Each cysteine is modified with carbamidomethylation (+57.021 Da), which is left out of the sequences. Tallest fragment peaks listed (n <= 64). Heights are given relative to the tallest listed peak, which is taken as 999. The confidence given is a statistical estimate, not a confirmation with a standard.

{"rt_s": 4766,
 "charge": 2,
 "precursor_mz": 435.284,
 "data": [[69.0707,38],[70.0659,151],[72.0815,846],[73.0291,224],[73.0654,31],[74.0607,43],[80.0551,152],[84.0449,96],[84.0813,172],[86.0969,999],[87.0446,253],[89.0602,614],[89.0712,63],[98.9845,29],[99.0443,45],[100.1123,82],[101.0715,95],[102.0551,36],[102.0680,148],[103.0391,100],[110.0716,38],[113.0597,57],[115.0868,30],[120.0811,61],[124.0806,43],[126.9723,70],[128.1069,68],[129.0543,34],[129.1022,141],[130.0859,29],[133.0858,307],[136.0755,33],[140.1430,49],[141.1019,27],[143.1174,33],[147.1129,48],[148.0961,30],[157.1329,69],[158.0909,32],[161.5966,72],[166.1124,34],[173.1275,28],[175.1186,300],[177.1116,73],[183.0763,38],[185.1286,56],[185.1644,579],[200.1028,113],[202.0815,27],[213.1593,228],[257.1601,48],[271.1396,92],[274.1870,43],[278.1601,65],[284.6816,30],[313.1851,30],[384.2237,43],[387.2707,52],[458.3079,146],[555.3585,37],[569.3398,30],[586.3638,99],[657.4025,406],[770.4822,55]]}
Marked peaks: y1 = 175.1186; y2 = 274.1870; y3 = 387.2707; y4 = 458.3079; y5 = 586.3638; y6 = 657.4025; y7 = 770.4822; b2 = 213.1593; y1-NH3 = 158.0909; y2-NH3 = 257.1601; y5-NH3 = 569.3398; a2 = 185.1644; internal-LA-CO = 157.1329; internal-LA = 185.1286; internal-AQ = 200.1028; internal-AQA = 271.1396; internal-LAQ = 313.1851; internal-LAQA = 384.2237; immonium V = 72.0815; immonium Q-NH3 = 84.0449; immonium L/I = 86.0969; immonium Q = 101.0715
Best candidate: VLAQALVR, probable, 90%
Modified residues: none
Elemental formula: C39H72N12O10
Monoisotopic mass: 868.5494 Da
Observed mass: 868.553 Da
Specificity: one end was not made by the enzyme
Residues whose order the peaks leave open: none

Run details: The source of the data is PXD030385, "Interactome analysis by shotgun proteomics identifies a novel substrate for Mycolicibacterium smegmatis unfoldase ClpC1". Source organism: Mycolicibacterium smegmatis MC2 155. Digestion was done with trypsin. The data come from Q Exactive.